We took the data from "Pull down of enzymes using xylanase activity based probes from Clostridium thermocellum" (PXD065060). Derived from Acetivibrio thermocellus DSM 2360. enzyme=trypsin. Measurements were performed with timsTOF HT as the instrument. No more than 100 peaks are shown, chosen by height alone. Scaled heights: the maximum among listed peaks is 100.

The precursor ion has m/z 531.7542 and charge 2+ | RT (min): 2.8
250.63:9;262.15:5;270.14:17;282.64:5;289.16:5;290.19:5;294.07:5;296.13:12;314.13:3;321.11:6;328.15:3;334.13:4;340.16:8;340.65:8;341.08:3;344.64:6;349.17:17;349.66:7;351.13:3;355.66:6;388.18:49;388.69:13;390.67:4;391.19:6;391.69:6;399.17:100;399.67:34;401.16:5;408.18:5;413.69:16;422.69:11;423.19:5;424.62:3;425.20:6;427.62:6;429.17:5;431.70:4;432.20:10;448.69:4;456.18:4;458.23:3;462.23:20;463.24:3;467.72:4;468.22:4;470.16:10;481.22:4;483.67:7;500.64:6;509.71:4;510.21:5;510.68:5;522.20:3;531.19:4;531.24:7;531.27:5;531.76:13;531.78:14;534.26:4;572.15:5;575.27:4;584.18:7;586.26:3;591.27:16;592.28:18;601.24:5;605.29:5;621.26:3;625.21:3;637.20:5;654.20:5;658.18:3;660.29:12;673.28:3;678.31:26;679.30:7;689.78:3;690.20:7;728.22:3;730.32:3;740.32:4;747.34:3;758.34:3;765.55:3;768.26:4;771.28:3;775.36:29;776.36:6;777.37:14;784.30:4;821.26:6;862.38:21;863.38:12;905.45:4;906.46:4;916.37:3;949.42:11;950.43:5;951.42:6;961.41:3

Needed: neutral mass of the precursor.
1061.494 Da, where the mass equals 2 times (m/z − 1.00728).

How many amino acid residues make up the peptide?
Its length is 10 residues.

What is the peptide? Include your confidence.
LSSPSEAESR 99%

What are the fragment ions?
262.15 [y2], 391.19 [y3], 462.23 [y4], 591.27 [y5], 678.31 [y6], 775.36 [y7], 388.18 [y7++], 862.38 [y8], 431.70 [y8++], 949.42 [y9], 660.29 [y6-H2O], 758.34 [y7-NH3], 422.69 [y8-H2O++], 270.14 [b3-H2O], 314.13 [internal-PSE], 401.16 [internal-SPSE], 388.69 [y7++ iso1], 423.19 [y8-H2O++ iso1], 463.24 [y4 iso1], 776.36 [y7 iso1], 863.38 [y8 iso1]

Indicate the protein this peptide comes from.
PpiC-type peptidyl-prolyl cis-trans isomerase (Cthe_0555, A3DCW2), residues 152 to 161.

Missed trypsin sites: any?
Zero.

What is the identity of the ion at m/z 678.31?
m/z 678.31 is identified as y6, representing the last 6 residues (SEAESR), charge 1+.

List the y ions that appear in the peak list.
y2, y3, y4, y5, y6, y7, y8 and y9.